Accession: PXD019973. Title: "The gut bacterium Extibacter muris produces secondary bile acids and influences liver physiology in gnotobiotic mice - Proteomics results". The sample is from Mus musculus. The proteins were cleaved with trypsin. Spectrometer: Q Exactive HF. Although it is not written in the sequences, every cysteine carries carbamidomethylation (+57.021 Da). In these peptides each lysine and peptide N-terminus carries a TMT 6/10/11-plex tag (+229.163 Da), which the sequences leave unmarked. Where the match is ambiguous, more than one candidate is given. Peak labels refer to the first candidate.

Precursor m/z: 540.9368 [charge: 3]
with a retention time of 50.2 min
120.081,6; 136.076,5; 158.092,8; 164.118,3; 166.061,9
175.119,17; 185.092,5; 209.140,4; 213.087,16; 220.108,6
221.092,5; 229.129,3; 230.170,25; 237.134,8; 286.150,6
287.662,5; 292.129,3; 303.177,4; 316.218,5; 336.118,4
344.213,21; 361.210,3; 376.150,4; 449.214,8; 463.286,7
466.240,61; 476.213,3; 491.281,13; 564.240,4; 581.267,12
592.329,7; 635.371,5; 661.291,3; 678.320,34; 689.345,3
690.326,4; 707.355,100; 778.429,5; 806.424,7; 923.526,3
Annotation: 120.081 (imm. F) | 136.076 (imm. Y) | 158.092 (y1-NH3) | 175.119 (y1) | 185.092 (internal PD-CO) | 209.140 (internal VH-CO) | 213.087 (internal PD) | 221.092 (internal YG) | 229.129 (y2-NH3) | 230.170 (intact tag) | 237.134 (internal VH) | 286.150 (y3-NH3) | 292.129 (internal YGA) | 303.177 (y3) | 316.218 (a1) | 336.118 (internal DYG) | 344.213 (b1) | 376.150 (internal PDY) | 449.214 (y4-NH3) | 463.286 (a2) | 466.240 (y4) | 491.281 (b2) | 564.240 (y5-NH3) | 581.267 (y5) | 592.329 (b3) | 661.291 (y6-NH3) | 678.320 (y6) | 689.345 (b4-H2O) | 690.326 (b4-NH3) | 707.355 (b4) | 778.429 (a5) | 806.424 (b5)
Rank 1: NFTDVHPDYGAR
Certainty: 0.99
Molecular formula: C69[13C]4H106N19[15N]O22 | Mass error: -0.6 ppm | Backbone bonds with an ion: 10 of 11 | From protein: Catalase (Cat, P24270) | Residues: 481-492 | Protein's organism: Mus musculus | Observed mass: 1619.789 Da | Order not shown by the fragments: G10-A11